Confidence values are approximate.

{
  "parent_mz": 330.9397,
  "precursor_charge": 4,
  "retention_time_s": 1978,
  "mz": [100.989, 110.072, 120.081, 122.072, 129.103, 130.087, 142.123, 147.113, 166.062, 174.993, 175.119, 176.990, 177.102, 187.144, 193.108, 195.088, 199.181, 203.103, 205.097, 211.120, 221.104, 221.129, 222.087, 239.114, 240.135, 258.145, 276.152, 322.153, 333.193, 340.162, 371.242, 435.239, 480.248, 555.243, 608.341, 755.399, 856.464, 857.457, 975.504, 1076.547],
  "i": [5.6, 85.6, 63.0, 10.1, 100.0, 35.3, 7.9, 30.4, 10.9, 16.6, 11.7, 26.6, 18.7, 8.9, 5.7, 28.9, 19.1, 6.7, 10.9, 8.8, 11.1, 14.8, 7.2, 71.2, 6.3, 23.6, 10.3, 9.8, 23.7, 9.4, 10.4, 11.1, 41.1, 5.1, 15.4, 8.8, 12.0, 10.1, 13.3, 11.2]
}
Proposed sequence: LITHTFKGFEK (very high, 99%)
Calculated mass: 1319.7238 Da
Mass error: +4.5 ppm
Intensity explained: 76%
Backbone bonds with an ion: 6 of 10
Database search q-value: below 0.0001
Protein match: NAD(P)-dependent alcohol dehydrogenase (adh, A0A0B7H1Q9)
Protein positions: 319-329
Precursor neutral mass: 1319.730 Da
Residues the ladder does not order: L1-H4, G8-F9
Assigned peaks:
| m/z | ion |
|---|---|
| 110.072 | imm H |
| 120.081 | imm F |
| 129.103 | y1-H2O |
| 130.087 | y1-NH3 |
| 147.113 | y1 |
| 177.102 | int GF-CO |
| 199.181 | a2 |
| 205.097 | int GF |
| 211.120 | int TH-CO |
| 221.104 | int TH-H2O |
| 239.114 | int TH |
| 258.145 | y2-H2O |
| 276.152 | y2 |
| 322.153 | int THT-H2O |
| 333.193 | int FKG |
| 340.162 | int THT |
| 480.248 | y4 |
| 608.341 | y5 |
| 755.399 | y6 |
| 856.464 | y7 |
| 975.504 | y8-H2O |
| 1076.547 | y9-H2O |

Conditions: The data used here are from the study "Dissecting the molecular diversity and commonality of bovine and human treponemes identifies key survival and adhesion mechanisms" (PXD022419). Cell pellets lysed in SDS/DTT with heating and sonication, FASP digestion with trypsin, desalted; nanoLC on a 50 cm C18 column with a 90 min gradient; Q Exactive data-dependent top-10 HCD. Digestion protease: trypsin. Acquired on Q Exactive.